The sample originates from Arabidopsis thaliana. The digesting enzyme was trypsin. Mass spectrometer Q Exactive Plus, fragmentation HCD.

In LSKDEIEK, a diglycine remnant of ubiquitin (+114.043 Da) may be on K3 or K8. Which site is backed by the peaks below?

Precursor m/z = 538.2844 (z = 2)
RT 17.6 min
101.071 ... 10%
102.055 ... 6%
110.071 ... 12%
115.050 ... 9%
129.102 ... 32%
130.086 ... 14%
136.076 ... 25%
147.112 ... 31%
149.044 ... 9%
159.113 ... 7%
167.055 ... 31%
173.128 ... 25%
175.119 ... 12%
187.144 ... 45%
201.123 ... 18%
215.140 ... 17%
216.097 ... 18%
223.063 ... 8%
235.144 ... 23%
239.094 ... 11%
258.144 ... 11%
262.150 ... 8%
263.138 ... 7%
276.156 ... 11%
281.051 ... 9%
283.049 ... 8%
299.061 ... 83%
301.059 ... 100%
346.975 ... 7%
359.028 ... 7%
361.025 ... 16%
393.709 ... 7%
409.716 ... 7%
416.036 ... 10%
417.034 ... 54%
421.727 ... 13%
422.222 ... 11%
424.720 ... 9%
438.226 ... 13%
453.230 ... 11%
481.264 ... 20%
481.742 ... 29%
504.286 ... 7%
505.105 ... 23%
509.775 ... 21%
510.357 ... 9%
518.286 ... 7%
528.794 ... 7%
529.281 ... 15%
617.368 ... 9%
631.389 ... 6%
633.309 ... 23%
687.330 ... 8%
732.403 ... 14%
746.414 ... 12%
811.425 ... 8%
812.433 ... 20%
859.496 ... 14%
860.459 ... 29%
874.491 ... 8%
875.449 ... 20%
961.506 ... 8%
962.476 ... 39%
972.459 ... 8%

Judged by y1+ at 147.112, y2+ at 276.156 and y5+ at 633.309, the fit is to K3 and not to K8. The location is K3: LSK(+114.04)DEIEK.

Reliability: near certain
Fragment ions: 102.055 is imm. E, 129.102 is y1-H2O+, 130.086 is y1-NH3+, 147.112 is y1+, 173.128 is a2+, 201.123 is b2+, 258.144 is y2-H2O+, 276.156 is y2+, 438.226 is y6++, 481.742 is y7++, 518.286 is y4+, 529.281 is parent-H2O++, 633.309 is y5+, 687.330 is b5+, 875.449 is y6+, 962.476 is y7+